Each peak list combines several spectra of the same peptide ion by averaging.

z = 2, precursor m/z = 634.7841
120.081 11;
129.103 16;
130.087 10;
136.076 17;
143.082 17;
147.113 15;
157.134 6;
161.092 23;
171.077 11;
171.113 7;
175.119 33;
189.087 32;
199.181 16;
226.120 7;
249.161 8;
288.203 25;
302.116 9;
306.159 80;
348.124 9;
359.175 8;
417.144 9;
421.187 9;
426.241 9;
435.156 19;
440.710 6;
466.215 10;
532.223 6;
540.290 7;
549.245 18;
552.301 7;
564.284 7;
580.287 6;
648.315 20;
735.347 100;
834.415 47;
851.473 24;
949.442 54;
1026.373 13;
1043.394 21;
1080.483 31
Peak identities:
175.119: y(1) +R
306.159: y(2) +M
421.187: y(3) +D
549.245: y(4) +Q
648.315: y(5) +V
735.347: y(6) +S
834.415: y(7) +V
949.442: y(8) +D
1080.483: y(9) +M
189.087: b(2) +ST
435.156: b(4) +MD
532.223: y(4)-NH3
359.175: y(6)-H2O++
466.215: y(8)-H2O++
171.077: b(2)-H2O
302.116: b(3)-H2O
417.144: b(4)-H2O
161.092: a(2)
348.124: internal TMD
Likeliest peptide: STMDVSVQDMR
Match confidence: 0.99
Other contenders: none
Molecular formula: C49H85N15O20S2
Calculated mass: 1267.5537 Da
Matched intensity: 67%
Protein's organism: Escherichia coli

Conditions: In terms of species, the sample is from Escherichia coli. The experiment used HCD for fragmentation.